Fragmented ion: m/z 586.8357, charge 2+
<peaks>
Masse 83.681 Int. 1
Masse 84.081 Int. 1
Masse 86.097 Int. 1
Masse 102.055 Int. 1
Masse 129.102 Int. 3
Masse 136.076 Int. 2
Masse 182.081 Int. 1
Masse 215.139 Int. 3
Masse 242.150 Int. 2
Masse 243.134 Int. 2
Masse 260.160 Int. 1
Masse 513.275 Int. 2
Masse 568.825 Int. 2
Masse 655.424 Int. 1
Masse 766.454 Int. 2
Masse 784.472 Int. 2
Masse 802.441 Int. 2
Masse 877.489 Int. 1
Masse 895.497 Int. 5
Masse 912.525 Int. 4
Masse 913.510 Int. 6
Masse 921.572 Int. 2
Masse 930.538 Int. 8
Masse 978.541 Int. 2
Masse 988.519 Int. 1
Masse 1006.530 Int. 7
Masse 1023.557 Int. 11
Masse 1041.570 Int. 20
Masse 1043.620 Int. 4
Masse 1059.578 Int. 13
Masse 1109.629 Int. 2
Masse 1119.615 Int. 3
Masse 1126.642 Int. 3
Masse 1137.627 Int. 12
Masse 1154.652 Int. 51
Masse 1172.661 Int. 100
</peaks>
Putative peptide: ELKRKEEQL
Posterior probability: 99%
Formula: C50H89N15O17
Precursor error: +0.6 ppm
Explained intensity: 62%
Peak assignments:
K-NH3 immonium 84.081
L/I immonium 86.097
a1 102.055
a2 215.139
y2-H2O 242.150
b2 243.134
y2 260.160
b5 655.424
b6-H2O 766.454
b6 784.472
y6 802.441
b7-H2O 895.497
y7-H2O 912.525
b7 913.510
y7 930.538
b8-H2O 1023.557
b8 1041.570
y8 1043.620
precursor 1172.661

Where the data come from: Species sampled: Homo sapiens. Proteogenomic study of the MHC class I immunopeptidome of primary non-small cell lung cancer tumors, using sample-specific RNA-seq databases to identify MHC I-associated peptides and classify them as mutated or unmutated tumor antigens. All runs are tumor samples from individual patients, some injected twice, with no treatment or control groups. Experimental condition: material: lung tumor tissue; clinical group: non-small cell lung carcinoma; extract: MHC class I immunoprecipitation (W6/32), eluted peptides. Undigested sample; no protease applied. The mass spectrometer was orbitrap.